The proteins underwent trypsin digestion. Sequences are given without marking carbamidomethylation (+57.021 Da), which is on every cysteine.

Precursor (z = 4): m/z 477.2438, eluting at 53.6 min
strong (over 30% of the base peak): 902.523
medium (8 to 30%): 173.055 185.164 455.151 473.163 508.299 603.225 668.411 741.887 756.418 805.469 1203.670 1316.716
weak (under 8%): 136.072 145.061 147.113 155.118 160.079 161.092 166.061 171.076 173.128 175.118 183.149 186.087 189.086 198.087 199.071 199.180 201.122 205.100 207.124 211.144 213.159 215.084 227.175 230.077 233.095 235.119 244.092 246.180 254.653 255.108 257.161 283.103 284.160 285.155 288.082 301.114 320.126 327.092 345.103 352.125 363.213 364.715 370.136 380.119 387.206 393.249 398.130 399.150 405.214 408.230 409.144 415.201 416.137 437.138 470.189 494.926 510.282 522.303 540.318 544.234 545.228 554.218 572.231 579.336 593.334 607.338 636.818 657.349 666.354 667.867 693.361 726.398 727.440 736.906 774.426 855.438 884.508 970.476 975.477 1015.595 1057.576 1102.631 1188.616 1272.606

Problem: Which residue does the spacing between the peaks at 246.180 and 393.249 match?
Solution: gap=147.069; residue=phenylalanine (F); residue mass=147.068

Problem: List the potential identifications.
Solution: {"DGDGAGVMTSIPHKFFVK": 0.99}

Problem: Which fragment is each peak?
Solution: 902.523 -> y7, 756.418 -> internal PHKFFV, 1316.716 -> y11-H2O, 805.469 -> y6, 455.151 -> b6-H2O, 473.163 -> b6, 668.411 -> y5, 173.055 -> b2, 1102.631 -> y9, 667.867 -> y11++, 235.119 -> internal PH, 147.113 -> y1, 540.318 -> y4, 173.128 -> internal SI-CO, 301.114 -> internal GDGA, 554.218 -> b7-H2O, 363.213 -> internal PHK, 657.349 -> internal PHKFF, 145.061 -> a2, 183.149 -> internal IP-CO, 233.095 -> internal MT, 345.103 -> b4, 572.231 -> b7, 189.086 -> internal TS, 398.130 -> b5-H2O, 205.100 -> internal MT-CO, 246.180 -> y2, 510.282 -> internal PHKF, 211.144 -> internal IP, 230.077 -> internal GDG, 288.082 -> b3, 327.092 -> b4-H2O, 320.126 -> internal MTS, 186.087 -> internal GAG, 393.249 -> y3, 244.092 -> internal DGA, 416.137 -> b5, 201.122 -> internal SI, 544.234 -> a7, 215.084 -> internal MT-H2O, 522.303 -> y4-H2O, 736.906 -> y13-H2O++, 171.076 -> internal TS-H2O, 207.124 -> internal PH-CO, 161.092 -> internal TS-CO, 285.155 -> internal GAGV, 593.334 -> y10-H2O++, 1015.595 -> y8
Probable co-eluting peptide: VLIVPLSSKDEFAPHVR, charge 4, m/z 477.52; its peaks: 175.118 -> y1, 213.159 -> b2, 508.299 -> y4, 579.336 -> y5, 726.398 -> y6, 970.476 -> y8